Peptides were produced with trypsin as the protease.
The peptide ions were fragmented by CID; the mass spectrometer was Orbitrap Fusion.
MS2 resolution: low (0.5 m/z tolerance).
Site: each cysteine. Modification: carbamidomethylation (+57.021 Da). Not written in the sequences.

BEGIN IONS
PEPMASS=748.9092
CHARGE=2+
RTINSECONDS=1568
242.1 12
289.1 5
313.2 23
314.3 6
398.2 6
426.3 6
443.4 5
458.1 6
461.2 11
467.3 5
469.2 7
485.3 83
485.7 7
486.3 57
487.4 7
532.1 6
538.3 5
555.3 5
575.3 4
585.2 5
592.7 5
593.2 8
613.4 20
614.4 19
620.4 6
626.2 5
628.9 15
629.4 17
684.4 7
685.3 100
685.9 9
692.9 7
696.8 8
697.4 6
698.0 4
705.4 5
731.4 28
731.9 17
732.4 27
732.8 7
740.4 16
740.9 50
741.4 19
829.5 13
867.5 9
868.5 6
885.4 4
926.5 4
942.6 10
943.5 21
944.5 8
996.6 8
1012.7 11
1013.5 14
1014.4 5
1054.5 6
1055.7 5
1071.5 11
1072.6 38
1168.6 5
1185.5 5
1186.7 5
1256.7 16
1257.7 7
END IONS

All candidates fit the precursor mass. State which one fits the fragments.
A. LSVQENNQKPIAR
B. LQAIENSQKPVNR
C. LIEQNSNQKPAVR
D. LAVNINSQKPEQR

B.

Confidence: 99%
Ions assigned:
  485.3 y4
  313.2 b3
  613.4 y5
  741.4 y6
  242.1 b2
  1071.5 y9
  1012.7 b9
  942.6 y8
  867.5 b8-NH3
  1054.5 y9-NH3
  868.5 b8-NH3 isotope
  398.2 a4
  426.3 b4
  555.3 b5
  538.3 b5-NH3
  289.1 y2
  1055.7 y9-NH3 isotope
  467.3 y4-H2O